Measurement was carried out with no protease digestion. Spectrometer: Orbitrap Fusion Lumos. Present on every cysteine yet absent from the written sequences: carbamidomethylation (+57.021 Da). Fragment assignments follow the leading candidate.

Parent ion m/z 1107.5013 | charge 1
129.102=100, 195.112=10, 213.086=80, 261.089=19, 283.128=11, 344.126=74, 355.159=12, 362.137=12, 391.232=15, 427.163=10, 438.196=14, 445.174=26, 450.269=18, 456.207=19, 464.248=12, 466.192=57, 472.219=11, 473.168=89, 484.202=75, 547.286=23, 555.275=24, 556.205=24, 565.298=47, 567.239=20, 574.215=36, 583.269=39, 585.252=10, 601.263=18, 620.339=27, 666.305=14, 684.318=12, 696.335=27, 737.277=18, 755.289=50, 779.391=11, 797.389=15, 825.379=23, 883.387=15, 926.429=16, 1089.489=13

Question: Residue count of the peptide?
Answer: The peptide has 9 residues.

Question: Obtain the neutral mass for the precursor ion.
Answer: Taking the proton mass 1.00728 off the m/z and then multiplying by 1 gives 1106.494 Da.

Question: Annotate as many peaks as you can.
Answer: 283.128: y(2) +TY, 755.289: y(6), 883.387: y(7) +K, 450.269: b(4), 565.298: b(5) +D, 696.335: b(6) +M, 825.379: b(7) +E, 926.429: b(8) +T, 737.277: y(6)-H2O, 547.286: b(5)-H2O, 797.389: a(7), 1089.489: parent-H2O, 344.126: int(PDM), 362.137: int(MET), 472.219: int(KPDM), 473.168: int(PDME), 574.215: int(PDMET)

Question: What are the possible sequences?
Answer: [Gln->pyro-Glu]-QIKPDMETY (prob. 0.99)

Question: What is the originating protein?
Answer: Pre-mRNA-splicing factor SYF2 (SYF2, O95926, Homo sapiens), residues 141 to 149.

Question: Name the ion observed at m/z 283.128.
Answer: That peak, m/z 283.128, is y(2): the last 2 residues (TY), charge 1+.

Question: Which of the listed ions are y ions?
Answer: y2, y6 and y7.

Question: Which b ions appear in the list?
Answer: b4, b5, b6, b7 and b8.